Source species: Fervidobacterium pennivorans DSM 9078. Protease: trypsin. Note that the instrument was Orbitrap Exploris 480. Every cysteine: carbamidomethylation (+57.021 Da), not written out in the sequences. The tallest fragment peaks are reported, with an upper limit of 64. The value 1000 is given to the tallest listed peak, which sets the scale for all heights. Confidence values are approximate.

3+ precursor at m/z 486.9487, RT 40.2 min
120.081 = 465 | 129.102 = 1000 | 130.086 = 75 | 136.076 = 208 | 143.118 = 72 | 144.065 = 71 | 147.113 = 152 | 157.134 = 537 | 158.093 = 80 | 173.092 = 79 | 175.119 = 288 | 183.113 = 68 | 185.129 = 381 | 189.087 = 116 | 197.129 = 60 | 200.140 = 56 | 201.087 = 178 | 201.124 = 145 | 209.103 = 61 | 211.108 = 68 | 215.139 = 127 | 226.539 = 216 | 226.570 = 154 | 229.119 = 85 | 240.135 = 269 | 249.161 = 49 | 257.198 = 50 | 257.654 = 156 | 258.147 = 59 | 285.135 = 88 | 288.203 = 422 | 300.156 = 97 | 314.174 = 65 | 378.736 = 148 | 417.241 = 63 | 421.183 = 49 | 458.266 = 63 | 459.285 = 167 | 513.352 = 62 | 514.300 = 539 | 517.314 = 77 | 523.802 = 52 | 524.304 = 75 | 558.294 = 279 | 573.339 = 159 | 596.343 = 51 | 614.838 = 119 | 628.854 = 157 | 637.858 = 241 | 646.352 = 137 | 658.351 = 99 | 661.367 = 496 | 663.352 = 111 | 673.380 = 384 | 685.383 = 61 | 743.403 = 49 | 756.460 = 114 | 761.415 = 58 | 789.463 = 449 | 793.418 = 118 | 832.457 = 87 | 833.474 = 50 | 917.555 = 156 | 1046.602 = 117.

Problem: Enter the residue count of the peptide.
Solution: 12 residues long.

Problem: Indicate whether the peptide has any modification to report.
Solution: No.

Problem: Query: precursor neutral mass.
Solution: Taking the proton mass 1.00728 off the m/z and then multiplying by 3 gives 1457.824 Da.

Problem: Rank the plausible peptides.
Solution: LAEVEKKFPELR
Estimated probability: 0.99

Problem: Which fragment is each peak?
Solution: immonium F at 120.081, a2+ at 157.134, y1-NH3+ at 158.093, int. AE-CO at 173.092, y1+ at 175.119, b2+ at 185.129, int. AE at 201.087, int. EV-CO at 201.124, int. EV-H2O at 211.108, int. EV at 229.119, int. EK-H2O at 240.135, int. KK at 257.198, y4++ at 257.654, int. EK at 258.147, y2+ at 288.203, int. AEV at 300.156, b3+ at 314.174, y7++ at 459.285, y4+ at 514.300, y8++ at 523.802, y9++ at 573.339, y10-H2O++ at 628.854, y10++ at 637.858, y5+ at 661.367, y11++ at 673.380, y6+ at 789.463, y7+ at 917.555, y8+ at 1046.602

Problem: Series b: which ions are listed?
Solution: b2 and b3.

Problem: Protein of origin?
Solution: ABC-type sugar transport system, periplasmic component (Ferpe_0452, H9UAP9), residues 445 to 456.

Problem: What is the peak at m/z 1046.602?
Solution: The peak at m/z 1046.602 is the ion y8+, which here means the last 8 residues (EKKFPELR), charge 1+.

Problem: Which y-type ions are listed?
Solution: y1, y2, y4, y5, y6, y7, y8, y9, y10 and y11.